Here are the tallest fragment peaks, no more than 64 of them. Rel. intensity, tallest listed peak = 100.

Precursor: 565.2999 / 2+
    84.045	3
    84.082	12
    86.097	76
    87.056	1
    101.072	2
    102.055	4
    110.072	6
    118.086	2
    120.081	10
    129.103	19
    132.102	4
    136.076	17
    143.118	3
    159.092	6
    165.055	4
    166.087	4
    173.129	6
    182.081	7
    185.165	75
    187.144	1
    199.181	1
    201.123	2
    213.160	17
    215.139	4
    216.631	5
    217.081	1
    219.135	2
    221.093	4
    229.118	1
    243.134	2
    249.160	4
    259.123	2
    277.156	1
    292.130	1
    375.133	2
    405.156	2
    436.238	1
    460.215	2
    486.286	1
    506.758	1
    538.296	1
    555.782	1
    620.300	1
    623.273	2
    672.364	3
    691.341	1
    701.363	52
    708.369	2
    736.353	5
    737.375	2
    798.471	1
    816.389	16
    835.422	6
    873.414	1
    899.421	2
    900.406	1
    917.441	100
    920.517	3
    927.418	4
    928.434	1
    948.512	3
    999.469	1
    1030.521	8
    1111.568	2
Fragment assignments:
| m/z | ion |
|---|---|
| 86.097 | imm. L/I |
| 132.102 | y1 |
| 136.076 | imm. Y |
| 185.165 | a2 |
| 187.144 | int. LT-CO |
| 201.123 | y2-H2O |
| 213.160 | b2 |
| 215.139 | int. LT |
| 217.081 | int. TD |
| 219.135 | y2 |
| 506.758 | y8-H2O²⁺ |
| 538.296 | y4 |
| 701.363 | y5 |
| 816.389 | y6 |
| 899.421 | y7-H2O |
| 900.406 | y7-NH3 |
| 917.441 | y7 |
| 1030.521 | y8 |
Plausible peptides: {"VLTDYYRSL": "99%"}
Mods: none | Mass error: +3.3 ppm | From protein: Bifunctional 3'-phosphoadenosine 5'-phosphosulfate synthase 2 (PAPSS2, O95340) | Location: 603-611 | Protein's organism: Homo sapiens | Order taken from the database: Y6-R7

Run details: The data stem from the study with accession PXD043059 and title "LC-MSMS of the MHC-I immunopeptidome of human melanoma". The sample is from Homo sapiens. Sample details: extract: MHC class I immunoprecipitated peptides. There was no protease digestion in this experiment. Acquired on orbitrap.